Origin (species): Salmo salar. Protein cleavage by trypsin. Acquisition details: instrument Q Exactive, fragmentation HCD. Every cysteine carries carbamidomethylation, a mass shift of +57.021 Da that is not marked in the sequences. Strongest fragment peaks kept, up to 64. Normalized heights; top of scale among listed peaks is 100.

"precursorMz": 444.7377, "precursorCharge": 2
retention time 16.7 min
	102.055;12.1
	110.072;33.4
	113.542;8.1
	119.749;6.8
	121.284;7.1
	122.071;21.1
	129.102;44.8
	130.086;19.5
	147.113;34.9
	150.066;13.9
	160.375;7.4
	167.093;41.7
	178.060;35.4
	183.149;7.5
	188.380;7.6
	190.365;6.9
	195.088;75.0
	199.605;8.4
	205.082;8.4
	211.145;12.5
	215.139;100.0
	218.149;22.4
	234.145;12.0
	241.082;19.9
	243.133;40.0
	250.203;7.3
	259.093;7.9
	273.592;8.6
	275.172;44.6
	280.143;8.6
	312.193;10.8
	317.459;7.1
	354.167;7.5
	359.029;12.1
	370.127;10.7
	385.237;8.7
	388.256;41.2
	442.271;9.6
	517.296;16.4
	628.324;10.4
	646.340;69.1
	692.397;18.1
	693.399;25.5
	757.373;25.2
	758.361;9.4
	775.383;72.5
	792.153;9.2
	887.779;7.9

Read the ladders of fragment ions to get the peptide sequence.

The uncharged mass of the precursor at m/z 444.7377 (2+) is 887.461 Da.

Start at 19.018 (water plus a proton) and follow the y series from the C-terminus:
y1 147.113: +128.095 = K
y2 218.149: +71.036 = A
y3 275.172: +57.023 = G
y4 388.256: +113.084 = L/I
y5 517.296: +129.040 = E
y6 646.340: +129.044 = E
y7 775.383: +129.043 = E
Delta mass, final y ion to intact peptide (MH+): 113.09 = L/I

The assignment is IEEELGAK, and calculation gives its mass as 887.460 Da. The mass differences alone cannot distinguish L from I.

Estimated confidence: firm
Peak assignments: E immonium at 102.055, y_1-H2O at 129.102, y_1-NH3 at 130.086, y_1 at 147.113, a_2 at 215.139, y_2 at 218.149, int. EE-H2O at 241.082, b_2 at 243.133, int. EE at 259.093, y_3 at 275.172, b_3-H2O at 354.167, y_4 at 388.256, y_5 at 517.296, y_6-H2O at 628.324, y_6 at 646.340, y_7-H2O at 757.373, y_7-NH3 at 758.361, y_7 at 775.383